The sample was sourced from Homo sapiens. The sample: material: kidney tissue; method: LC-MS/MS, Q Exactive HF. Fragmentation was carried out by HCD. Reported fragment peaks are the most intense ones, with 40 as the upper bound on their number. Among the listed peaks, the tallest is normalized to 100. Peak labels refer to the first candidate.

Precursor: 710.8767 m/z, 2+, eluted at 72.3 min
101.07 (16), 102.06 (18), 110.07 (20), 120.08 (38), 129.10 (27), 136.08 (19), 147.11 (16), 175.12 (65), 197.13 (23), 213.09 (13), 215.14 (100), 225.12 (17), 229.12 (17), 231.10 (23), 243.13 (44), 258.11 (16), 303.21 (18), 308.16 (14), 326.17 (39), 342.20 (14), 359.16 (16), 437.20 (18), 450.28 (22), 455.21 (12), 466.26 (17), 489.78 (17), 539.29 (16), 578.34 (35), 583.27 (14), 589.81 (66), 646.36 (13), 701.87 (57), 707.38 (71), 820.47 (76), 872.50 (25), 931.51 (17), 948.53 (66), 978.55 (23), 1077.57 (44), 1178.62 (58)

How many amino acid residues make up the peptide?
Number of residues: 11.

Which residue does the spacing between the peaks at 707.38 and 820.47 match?
The interval measures 113.09 and matches leucine or isoleucine (L/I), residue mass 113.08.

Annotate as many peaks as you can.
175.12 [y1] | 303.21 [y2] | 450.28 [y3] | 578.34 [y4] | 707.38 [y5] | 820.47 [y6] | 948.53 [y7] | 1077.57 [y8] | 539.29 [y8²⁺] | 1178.62 [y9] | 589.81 [y9²⁺] | 646.36 [y10²⁺] | 243.13 [b2] | 931.51 [y7-NH3] | 466.26 [y7-NH3²⁺] | 225.12 [b2-H2O] | 326.17 [b3-H2O] | 455.21 [b4-H2O] | 583.27 [b5-H2O] | 102.06 [a1] | 215.14 [a2] | 701.87 [prec-H2O²⁺] | 213.09 [int(TE-H2O)] | 231.10 [int(TE)] | 258.11 [int(EQ)] | 359.16 [int(TEQ)] | 101.07 [Q immonium] | 120.08 [F immonium]

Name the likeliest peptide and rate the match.
1) ELTEQLEQFKR: 0.99

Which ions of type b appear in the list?
b2.